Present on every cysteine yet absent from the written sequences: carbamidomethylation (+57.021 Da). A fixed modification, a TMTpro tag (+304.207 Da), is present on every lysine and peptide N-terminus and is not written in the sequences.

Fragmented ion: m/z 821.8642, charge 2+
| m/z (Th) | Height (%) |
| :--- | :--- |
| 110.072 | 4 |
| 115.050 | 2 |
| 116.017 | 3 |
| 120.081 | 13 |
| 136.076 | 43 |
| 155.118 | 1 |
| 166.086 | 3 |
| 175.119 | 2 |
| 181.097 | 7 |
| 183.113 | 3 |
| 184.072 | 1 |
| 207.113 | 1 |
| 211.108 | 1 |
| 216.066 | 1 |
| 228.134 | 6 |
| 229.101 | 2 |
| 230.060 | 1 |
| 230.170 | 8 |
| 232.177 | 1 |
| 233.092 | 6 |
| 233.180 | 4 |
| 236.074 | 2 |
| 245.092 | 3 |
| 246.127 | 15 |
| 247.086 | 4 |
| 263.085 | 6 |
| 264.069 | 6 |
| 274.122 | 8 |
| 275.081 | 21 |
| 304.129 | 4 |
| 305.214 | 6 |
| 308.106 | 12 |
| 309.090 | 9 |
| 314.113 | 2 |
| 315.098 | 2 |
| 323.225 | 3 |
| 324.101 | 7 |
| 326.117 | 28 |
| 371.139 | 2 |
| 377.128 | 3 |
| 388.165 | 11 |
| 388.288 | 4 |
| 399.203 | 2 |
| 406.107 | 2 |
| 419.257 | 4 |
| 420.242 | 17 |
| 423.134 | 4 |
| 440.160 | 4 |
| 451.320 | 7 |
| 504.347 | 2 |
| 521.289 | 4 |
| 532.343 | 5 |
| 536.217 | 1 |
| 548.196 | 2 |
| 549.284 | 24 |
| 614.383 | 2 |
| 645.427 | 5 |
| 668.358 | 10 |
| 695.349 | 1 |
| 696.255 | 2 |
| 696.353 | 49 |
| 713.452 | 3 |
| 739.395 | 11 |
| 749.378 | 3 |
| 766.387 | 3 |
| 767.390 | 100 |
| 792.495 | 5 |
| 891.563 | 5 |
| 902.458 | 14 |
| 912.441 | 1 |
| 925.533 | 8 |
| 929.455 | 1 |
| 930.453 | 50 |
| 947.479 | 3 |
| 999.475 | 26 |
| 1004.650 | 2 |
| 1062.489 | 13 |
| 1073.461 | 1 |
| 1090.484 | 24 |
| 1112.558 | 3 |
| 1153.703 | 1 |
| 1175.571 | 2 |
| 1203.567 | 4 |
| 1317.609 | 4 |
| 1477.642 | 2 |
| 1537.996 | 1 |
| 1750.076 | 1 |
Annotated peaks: y1 = 166.086 | y2 = 326.117 | y3 = 440.160 | b1 = 420.242 | b2 = 549.284 | b3 = 696.353 | b4 = 767.390 | b5 = 930.453 | b6 = 1090.484 | b7 = 1203.567 | b8 = 1317.609 | b9 = 1477.642 | y2-H2O = 308.106 | y3-NH3 = 423.134 | y4-NH3 = 536.217 | y5-NH3 = 696.255 | b4-H2O = 749.378 | b5-H2O = 912.441 | a2 = 521.289 | a3 = 668.358 | a4 = 739.395 | a5 = 902.458 | a6 = 1062.489 | a7 = 1175.571 | LN internal = 228.134 | CL-CO internal = 246.127 | NC-CO internal = 247.086 | CL internal = 274.122 | NC internal = 275.081 | YC internal = 324.101 | CLN internal = 388.165 | CLNC internal = 548.196 | immonium F = 120.081 | immonium Y = 136.076 | intact tag = 305.214
Suggested sequence: DEFAYCLNCF
ID confidence: 99%
Next best: nothing close
Modified residues: only the fixed ones; Monoisotopic mass: 1641.7128 Da; Precursor error: +0.6 ppm; Share of listed intensity explained: 73%; Backbone bonds with an ion: 9 of 9; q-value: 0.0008; Protein match: Four and a half LIM domains protein 2 (FHL2, A0A9F2R1F9); Location: 204-213; Organism: Python bivittatus; Observed mass: 1641.714 Da; Termini: one end was not made by the enzyme

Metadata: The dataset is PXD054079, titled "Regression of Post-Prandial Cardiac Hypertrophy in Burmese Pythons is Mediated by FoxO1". This one is from Python bivittatus. Sample conditions: material: heart ventricle tissue; mixed: pooled feeding timepoints (TMT multiplex). Protease used: trypsin. Source instrument: Q Exactive HF-X. Fragment m/z values are singly charged equivalents where a charge could be assigned, and as recorded otherwise.